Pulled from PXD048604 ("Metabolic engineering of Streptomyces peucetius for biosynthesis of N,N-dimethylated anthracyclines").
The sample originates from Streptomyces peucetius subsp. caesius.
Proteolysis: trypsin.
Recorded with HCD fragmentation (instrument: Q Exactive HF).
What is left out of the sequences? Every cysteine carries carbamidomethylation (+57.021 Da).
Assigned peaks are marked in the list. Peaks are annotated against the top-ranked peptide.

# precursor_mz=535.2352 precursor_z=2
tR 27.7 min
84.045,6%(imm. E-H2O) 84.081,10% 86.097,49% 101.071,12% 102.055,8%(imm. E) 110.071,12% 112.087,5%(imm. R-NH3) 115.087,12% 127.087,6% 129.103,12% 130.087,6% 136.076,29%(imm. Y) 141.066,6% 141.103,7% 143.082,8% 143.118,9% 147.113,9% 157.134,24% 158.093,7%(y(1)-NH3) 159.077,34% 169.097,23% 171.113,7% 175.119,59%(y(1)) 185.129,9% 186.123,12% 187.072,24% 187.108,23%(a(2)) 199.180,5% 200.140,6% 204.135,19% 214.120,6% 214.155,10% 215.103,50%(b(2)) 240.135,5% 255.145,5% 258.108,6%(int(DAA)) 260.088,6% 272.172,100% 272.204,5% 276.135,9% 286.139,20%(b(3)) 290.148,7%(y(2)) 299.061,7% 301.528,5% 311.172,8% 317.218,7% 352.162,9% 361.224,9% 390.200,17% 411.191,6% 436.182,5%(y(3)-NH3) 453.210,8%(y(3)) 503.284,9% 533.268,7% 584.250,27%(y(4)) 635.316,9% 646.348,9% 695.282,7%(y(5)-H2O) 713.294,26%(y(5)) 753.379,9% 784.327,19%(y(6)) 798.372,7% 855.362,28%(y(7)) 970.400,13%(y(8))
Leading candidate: VDAAEMYDR - 99%
Chemical formula: C44H68N12O17S
Precursor error: +1.2 ppm
Matched intensity: 38%
Backbone bonds with an ion: 8 of 8
Measured neutral mass: 1068.456 Da